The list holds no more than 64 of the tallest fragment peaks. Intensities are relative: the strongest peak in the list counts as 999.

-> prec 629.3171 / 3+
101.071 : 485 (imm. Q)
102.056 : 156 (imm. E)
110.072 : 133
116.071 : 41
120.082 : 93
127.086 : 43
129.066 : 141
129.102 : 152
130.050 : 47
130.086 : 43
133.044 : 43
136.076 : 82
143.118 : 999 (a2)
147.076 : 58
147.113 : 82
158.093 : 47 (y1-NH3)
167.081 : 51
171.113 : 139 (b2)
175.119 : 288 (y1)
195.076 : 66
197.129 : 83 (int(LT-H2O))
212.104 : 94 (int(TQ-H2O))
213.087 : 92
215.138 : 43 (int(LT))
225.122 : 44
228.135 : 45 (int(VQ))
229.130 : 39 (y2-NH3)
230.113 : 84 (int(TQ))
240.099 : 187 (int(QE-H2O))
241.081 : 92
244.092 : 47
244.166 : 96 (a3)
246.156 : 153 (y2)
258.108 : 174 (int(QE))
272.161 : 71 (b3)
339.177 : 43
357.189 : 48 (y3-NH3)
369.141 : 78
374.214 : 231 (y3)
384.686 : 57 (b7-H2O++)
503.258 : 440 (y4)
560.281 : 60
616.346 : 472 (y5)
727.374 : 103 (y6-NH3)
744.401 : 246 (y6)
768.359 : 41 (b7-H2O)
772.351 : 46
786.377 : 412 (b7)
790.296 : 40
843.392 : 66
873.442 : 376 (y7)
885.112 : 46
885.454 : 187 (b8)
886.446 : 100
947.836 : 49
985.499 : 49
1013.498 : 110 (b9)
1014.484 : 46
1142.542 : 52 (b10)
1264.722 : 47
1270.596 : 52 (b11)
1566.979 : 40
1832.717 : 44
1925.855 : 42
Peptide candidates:
#1 GLTQRDDVQEQLEQAR [confident]
Elemental formula: C76H128N26O30; Calculated monoisotopic mass: 1884.9290 Da; Matched intensity: 74%; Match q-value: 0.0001; Taxon: Cupriavidus necator; Precursor neutral mass: 1884.929 Da

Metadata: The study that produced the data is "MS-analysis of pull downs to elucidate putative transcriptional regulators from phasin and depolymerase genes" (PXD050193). The material is from Cupriavidus necator H16. Recorded for this sample: strain: Re2058/pCB113 (derived from H16); material: promoter pull-down eluate from crude protein extract; medium: mineral salts medium with canola oil and urea; treatment: promoter DNA pull-down. The proteins had been digested by trypsin. MS/MS acquired on Q Exactive HF. Fragments with a clear isotope pattern were recalculated as singly charged ions.